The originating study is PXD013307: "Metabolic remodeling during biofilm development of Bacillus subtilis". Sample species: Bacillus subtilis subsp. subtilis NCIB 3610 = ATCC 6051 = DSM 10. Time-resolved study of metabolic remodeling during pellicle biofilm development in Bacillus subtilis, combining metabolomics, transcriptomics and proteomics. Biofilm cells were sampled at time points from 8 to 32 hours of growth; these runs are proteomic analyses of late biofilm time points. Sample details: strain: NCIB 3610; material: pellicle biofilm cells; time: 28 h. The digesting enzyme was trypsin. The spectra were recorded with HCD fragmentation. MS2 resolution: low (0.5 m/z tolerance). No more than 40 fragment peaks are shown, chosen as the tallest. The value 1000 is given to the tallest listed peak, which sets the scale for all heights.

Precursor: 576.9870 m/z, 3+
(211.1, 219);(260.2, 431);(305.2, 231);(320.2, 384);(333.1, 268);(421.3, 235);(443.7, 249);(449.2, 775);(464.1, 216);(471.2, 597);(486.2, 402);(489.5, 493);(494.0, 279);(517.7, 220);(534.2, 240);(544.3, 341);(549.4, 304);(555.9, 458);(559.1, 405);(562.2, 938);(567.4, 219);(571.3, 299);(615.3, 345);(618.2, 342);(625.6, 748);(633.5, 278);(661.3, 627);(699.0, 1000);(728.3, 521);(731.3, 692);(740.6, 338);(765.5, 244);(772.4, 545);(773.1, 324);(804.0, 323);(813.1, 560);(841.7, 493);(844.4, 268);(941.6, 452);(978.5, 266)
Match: NAM[Oxidation]FTGIHILANAVLK
Estimated confidence: 99%
Could also be: none
Chemical formula: C78H129N21O21S; Mass error: -0.1 ppm; Matched intensity: 30%; Bonds covered: 9 of 15; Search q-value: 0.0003; Protein match: Amidohydrolase AmhX (amhX, P54983); Residues: 354-369; Species: Bacillus subtilis; Measured neutral mass: 1727.939 Da; Residues the ladder does not order: N1-A2, T5-I7, N12-V14, L15-K16
Assigned peaks: 260.2 y2; 305.2 a3; 333.1 b3; 421.3 y8 2+; 544.3 y5; 615.3 y6; 625.6 y12 2+; 699.0 y13 2+; 728.3 y7; 772.4 y14 2+; 978.5 y9